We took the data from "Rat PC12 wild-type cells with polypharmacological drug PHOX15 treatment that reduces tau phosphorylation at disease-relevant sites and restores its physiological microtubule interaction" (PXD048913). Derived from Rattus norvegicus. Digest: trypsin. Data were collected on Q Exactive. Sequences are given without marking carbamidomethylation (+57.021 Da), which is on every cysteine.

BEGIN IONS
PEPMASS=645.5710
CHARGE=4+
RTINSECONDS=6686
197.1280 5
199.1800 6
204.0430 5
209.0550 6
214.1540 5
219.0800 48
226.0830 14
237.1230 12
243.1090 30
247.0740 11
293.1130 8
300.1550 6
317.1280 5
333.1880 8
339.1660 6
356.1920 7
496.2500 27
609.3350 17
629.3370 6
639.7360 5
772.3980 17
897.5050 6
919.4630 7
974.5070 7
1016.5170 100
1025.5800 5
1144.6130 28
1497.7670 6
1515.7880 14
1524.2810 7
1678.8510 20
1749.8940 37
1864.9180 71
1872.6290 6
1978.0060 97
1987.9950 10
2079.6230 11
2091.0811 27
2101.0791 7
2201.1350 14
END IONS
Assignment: DMNQILDAYENKKPFYLYTGR, probability 99%
Modifications: none | Elemental formula: C117H175N29O35S | Calculated monoisotopic mass: 2578.2526 Da | Intensity explained: 82% | Measured neutral mass: 2578.255 Da
Marked peaks:
ion	m/z
y_8+	1016.52
y_16+	1978.01
y_15+	1864.92
a_2+	219.08
y_14+	1749.89
int NQ	243.11
y_9+	1144.61
y_4+	496.25
y_17+	2091.08
y_13+	1678.85
y_5+	609.34
y_6+	772.40
y_18-H2O+	2201.14
y_12+	1515.79
b_2+	247.07
int YE	293.11
y_3+	333.19
int NQI	356.19
y_7+	919.46
y_12-H2O+	1497.77
int LDA	300.16